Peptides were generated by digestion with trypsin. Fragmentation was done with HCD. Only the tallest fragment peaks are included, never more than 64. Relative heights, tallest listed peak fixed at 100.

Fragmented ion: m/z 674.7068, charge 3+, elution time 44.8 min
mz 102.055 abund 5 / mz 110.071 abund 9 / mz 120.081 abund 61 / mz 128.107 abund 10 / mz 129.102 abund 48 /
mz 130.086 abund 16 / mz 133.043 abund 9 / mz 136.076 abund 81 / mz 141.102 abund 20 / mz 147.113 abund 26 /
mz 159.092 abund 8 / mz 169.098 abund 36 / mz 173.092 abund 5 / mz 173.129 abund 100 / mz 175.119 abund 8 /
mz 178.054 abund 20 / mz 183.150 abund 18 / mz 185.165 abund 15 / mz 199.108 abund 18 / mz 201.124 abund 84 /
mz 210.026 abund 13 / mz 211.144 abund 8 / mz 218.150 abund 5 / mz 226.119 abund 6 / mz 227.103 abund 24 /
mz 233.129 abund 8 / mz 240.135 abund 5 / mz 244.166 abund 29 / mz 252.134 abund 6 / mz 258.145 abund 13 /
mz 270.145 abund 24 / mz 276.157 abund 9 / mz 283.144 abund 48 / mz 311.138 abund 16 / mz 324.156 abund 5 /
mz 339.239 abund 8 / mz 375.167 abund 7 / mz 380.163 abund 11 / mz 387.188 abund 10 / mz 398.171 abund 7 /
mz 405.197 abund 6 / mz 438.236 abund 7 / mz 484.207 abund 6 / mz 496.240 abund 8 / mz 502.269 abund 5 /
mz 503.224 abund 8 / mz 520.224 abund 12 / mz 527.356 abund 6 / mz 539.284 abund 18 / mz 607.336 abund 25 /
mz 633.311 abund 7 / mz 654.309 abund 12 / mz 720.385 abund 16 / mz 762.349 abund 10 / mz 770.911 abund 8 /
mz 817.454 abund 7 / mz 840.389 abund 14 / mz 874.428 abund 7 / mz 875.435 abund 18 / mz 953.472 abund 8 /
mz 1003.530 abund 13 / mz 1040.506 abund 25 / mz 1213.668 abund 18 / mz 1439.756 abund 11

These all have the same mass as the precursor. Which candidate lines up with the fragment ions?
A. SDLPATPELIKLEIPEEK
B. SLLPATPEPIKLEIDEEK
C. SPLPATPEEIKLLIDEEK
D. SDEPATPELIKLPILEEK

Answer: B
Matched ions (b and y): 3 for A, 15 for B, 5 for C and 3 for D.

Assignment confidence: very high
Matched peaks:
102.055,immonium E
129.102,y1-18
130.086,y1-17
147.113,y1
173.129,a2
201.124,b2
252.134,int PAT-18
258.145,y2-18
270.145,int PAT
276.157,y2
324.156,int PEP
339.239,int PIK
387.188,y3-18
405.197,y3
496.240,int PATPE
502.269,y8^2
520.224,y4
607.336,y10^2
633.311,y5
720.385,y12^2
762.349,y6
770.911,y13^2
875.435,y7
1003.530,y8
1213.668,y10
1439.756,y12